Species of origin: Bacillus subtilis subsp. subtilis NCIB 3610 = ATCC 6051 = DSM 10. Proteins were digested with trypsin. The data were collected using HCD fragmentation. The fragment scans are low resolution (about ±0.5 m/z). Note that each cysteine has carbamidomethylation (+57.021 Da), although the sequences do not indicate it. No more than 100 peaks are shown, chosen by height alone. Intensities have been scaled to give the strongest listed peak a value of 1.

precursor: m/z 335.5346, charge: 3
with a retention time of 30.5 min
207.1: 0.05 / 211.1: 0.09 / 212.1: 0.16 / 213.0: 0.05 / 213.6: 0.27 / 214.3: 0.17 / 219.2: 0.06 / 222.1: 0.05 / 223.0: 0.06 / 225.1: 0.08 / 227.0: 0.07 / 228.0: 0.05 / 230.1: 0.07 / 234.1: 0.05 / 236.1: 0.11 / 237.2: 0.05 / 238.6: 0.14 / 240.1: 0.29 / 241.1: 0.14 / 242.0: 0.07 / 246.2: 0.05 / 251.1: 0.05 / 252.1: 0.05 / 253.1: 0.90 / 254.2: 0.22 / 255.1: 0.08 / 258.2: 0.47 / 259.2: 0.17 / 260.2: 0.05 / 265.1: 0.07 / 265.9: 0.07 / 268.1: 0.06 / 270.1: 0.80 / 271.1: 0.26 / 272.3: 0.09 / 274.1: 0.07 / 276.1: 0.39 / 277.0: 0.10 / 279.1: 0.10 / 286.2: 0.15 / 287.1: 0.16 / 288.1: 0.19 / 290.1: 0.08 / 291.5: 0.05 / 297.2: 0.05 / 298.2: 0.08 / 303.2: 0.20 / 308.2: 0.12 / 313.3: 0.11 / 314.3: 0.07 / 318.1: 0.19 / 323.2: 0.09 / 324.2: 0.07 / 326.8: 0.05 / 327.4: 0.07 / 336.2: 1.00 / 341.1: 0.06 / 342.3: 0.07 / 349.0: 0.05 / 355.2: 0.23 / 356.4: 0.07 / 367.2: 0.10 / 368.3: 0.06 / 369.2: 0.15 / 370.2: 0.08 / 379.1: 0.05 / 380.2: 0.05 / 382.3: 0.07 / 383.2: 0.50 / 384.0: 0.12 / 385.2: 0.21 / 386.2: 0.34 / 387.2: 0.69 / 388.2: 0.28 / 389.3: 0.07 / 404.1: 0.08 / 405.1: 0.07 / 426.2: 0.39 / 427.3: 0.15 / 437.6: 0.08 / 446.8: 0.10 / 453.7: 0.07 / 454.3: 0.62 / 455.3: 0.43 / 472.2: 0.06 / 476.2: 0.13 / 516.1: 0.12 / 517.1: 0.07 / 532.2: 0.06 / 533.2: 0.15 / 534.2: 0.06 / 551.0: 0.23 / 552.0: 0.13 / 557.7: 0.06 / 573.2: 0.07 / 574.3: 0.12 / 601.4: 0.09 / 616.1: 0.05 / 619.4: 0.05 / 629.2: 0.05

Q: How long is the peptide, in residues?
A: Residues: 8.

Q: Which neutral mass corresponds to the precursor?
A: The calculation (m/z − 1.00728) × 3 returns 1003.582 Da.

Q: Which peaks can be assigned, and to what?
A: 276.1 (y2 +EK) | 404.1 (y3 +Q) | 270.1 (b2 +LR) | 383.2 (b3 +L) | 454.3 (b4 +A) | 601.4 (b5 +F) | 252.1 (b2-H2O) | 253.1 (b2-NH3) | 355.2 (a3) | 384.0 (b3 isotope)

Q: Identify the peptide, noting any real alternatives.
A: LRLAFQEK
Match confidence: 0.90

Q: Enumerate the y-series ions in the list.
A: y2 and y3.